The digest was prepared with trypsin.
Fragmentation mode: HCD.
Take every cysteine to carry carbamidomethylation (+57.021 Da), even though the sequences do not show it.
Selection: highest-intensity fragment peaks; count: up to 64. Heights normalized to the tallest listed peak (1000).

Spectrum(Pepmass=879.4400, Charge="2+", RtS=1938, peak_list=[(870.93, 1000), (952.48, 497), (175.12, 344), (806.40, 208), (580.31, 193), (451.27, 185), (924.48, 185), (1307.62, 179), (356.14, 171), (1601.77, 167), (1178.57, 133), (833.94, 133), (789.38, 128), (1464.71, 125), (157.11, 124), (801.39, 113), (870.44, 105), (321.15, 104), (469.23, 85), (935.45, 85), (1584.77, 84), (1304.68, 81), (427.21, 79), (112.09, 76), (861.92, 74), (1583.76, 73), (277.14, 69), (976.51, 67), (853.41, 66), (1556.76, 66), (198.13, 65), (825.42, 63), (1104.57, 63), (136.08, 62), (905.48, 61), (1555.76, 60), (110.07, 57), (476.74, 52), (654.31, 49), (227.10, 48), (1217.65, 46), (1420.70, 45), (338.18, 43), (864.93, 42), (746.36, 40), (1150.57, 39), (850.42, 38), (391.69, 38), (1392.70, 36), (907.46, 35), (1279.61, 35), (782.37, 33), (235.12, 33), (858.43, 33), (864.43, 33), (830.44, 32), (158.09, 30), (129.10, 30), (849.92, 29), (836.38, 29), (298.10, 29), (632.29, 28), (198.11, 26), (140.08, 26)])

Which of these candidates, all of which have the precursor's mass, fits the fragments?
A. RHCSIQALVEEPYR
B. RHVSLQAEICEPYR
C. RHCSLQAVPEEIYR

C, RHCSLQAVPEEIYR.

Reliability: 0.99
Annotated peaks: imm(H) 110.07; imm(R-NH3) 112.09; imm(Y) 136.08; y1-H2O 157.11; y1-NH3 158.09; y1 175.12; internal PE 227.10; b2-NH3 277.14; internal HC 298.10; y2-NH3 321.15; y2 338.18; internal PEE 356.14; b7++ 427.21; y3 451.27; internal PEEI 469.23; b8++ 476.74; y4 580.31; internal PEEIY 632.29; b5 654.31; b6 782.37; y6-NH3 789.38; y13++ 801.39; y6 806.40; b7-NH3 836.38; b7 853.41; precursor-H2O++ 870.44; precursor-NH3++ 870.93; y7 905.48; a8 924.48; b8-NH3 935.45; b8 952.48; y8 976.51; y9 1104.57; a10 1150.57; b10 1178.57; y10 1217.65; y11 1304.68; b11 1307.62; a12 1392.70; b12 1420.70; y12 1464.71; a13 1555.76; a13 isotope 1556.76; b13 1583.76; b13 isotope 1584.77; y13 1601.77